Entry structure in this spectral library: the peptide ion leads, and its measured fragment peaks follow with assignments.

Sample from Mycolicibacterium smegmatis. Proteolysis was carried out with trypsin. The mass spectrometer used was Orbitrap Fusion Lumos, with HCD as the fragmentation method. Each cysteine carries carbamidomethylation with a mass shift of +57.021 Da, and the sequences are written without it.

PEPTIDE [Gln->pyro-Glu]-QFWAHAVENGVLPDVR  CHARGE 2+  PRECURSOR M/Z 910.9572
146.70	11	?
159.09	33	imm. W
164.29	11	?
175.12	14	y1
178.21	51	?
181.16	10	?
218.22	12	?
274.19	100	y2
306.70	11	?
326.11	16	?
338.94	14	?
395.18	12	int. WAH
426.83	13	?
436.14	12	?
445.19	18	b3
486.26	21	y4
509.13	12	?
516.28	24	?
573.30	58	?
625.28	25	a5
653.28	46	b5
653.34	21	y12++
686.38	22	?
724.31	29	b6
755.44	21	y7
760.54	13	?
776.94	20	?
777.44	37	?
811.11	14	?
823.38	18	b7
869.48	19	y8
934.51	46	?
998.53	23	y9
1097.59	40	y10
1110.66	15	?
1155.59	15	?
1168.63	35	y11
1222.55	25	b11
Assignment confidence: very high, 99%

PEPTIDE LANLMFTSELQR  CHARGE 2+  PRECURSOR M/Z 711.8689
129.10	13	?
136.07	8	?
172.07	3	?
175.12	5	y1
178.21	8	?
185.13	5	b2
200.14	3	?
244.16	7	?
246.36	3	?
263.14	7	?
276.17	10	?
299.17	16	b3
320.16	13	?
331.20	4	?
336.97	3	?
372.76	3	?
384.26	8	a4
412.25	3	b4
416.26	4	y3
436.25	6	?
547.79	46	?
560.80	22	?
569.80	100	?
601.32	5	?
613.33	30	?
632.33	5	y5
633.82	5	?
685.33	5	?
733.38	15	y6
738.39	8	?
741.42	6	?
760.37	4	?
818.94	9	?
850.94	7	?
880.45	28	y7
1011.49	20	y8
1086.55	4	?
1255.02	3	?
1261.51	4	?
Assignment confidence: high, 90%